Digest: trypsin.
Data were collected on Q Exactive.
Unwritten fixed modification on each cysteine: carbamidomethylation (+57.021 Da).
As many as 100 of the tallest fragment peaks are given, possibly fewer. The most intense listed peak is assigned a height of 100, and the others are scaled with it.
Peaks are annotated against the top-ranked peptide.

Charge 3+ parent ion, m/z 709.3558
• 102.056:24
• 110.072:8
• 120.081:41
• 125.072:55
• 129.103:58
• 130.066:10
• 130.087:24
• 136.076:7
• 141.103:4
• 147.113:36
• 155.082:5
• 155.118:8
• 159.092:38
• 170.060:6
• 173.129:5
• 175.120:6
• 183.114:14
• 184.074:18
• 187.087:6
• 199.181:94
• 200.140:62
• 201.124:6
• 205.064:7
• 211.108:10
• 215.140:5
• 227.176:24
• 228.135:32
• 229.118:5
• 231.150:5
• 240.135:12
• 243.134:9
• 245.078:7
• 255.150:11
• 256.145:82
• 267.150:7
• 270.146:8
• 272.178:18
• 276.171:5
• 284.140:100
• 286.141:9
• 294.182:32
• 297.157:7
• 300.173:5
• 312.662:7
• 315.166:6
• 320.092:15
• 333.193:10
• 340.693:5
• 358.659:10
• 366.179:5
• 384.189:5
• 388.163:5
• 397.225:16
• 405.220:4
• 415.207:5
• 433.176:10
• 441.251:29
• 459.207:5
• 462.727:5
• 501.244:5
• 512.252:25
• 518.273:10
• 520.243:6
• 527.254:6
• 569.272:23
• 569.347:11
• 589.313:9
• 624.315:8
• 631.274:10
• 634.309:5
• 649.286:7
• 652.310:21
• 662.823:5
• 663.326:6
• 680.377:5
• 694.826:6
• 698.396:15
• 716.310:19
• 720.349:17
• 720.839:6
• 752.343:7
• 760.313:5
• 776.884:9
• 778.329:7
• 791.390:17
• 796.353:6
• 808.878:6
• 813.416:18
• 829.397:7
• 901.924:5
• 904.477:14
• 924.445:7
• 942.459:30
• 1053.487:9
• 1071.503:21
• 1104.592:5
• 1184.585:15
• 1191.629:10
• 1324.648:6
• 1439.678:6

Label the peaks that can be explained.
147.113 is y(1), 294.182 is y(2), 441.251 is y(3), 569.347 is y(4), 698.396 is y(5), 813.416 is y(6), 1071.503 is y(8), 694.826 is y(11)^2, 752.343 is y(12)^2, 808.878 is y(13)^2, 901.924 is y(14)^2, 227.176 is b(2), 129.103 is y(1)-H2O, 130.087 is y(1)-NH3, 276.171 is y(2)-H2O, 680.377 is y(5)-H2O, 340.693 is y(5)-H2O^2, 924.445 is y(7)-H2O, 462.727 is y(7)-H2O^2, 1053.487 is y(8)-H2O, 527.254 is y(8)-H2O^2, 1324.648 is y(11)-CH4SO, 662.823 is y(11)-CH4SO^2, 1439.678 is y(12)-CH4SO, 776.884 is y(13)-CH4SO^2, 199.181 is a(2), 286.141 is int LDG, 320.092 is int DGM[Oxidation], 397.225 is int LPW, 433.176 is int LDGM[Oxidation], 512.252 is int PWLD, 520.243 is int DEKF, 569.272 is int PWLDG, 716.310 is int PWLDGM[Oxidation], 102.056 is imm(E), 120.081 is imm(F), 159.092 is imm(W), 663.326 is y(11)-CH4SO^2 iso1

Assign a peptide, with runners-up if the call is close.
LLPWLDGM[Oxidation]LEEDEKFFK
Confidence in the match: 99%

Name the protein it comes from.
Fructose-bisphosphate aldolase (fba, P53444), residues 118 to 134.

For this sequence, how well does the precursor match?
That is an error of +0.7 ppm, since the calculated m/z is 709.3553.